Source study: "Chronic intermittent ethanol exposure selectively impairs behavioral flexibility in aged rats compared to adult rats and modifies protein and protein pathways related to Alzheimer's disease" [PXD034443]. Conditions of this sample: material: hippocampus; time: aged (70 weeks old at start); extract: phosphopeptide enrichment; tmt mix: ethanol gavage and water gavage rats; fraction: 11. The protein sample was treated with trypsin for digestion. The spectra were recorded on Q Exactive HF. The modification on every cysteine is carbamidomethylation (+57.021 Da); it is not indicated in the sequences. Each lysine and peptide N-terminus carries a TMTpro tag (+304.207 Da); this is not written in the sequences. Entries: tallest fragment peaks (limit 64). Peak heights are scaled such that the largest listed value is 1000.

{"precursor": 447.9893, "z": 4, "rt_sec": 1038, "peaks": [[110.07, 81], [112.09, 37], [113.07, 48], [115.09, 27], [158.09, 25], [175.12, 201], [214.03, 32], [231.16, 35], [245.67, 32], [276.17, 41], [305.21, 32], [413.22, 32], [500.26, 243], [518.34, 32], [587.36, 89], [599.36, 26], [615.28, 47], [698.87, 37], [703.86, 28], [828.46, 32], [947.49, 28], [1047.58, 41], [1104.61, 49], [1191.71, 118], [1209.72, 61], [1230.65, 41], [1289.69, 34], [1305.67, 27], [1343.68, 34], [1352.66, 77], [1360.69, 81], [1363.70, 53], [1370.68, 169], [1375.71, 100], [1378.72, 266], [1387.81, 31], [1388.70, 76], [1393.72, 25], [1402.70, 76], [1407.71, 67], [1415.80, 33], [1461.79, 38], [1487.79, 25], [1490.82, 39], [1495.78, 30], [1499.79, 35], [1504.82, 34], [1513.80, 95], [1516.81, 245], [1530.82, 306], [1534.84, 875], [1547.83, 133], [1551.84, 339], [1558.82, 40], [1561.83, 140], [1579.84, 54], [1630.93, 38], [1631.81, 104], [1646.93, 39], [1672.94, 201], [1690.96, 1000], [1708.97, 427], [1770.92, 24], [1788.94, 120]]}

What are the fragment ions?
500.26 [y4], 175.12 [y1], 1788.94 [precursor], 1191.71 [b6-98], 587.36 [b3-98], 110.07 [immonium H], 1104.61 [y7], 615.28 [y5], 276.17 [y2], 1230.65 [y9-98], 1047.58 [y6], 112.09 [immonium R-17], 231.16 [b1^2], 1289.69 [b6], 1415.80 [b8-98], 305.21 [intact tag], 413.22 [y3], 518.34 [b2], 158.09 [y1-17]

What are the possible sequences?
RGS[+79.9663]GKDSHTR
Estimated probability: 99%

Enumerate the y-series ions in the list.
y1, y2, y3, y4, y5, y6 and y7.

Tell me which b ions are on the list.
b1, b2 and b6.

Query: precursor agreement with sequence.
The calculated value is m/z 447.9895, and the resulting error is -0.4 ppm.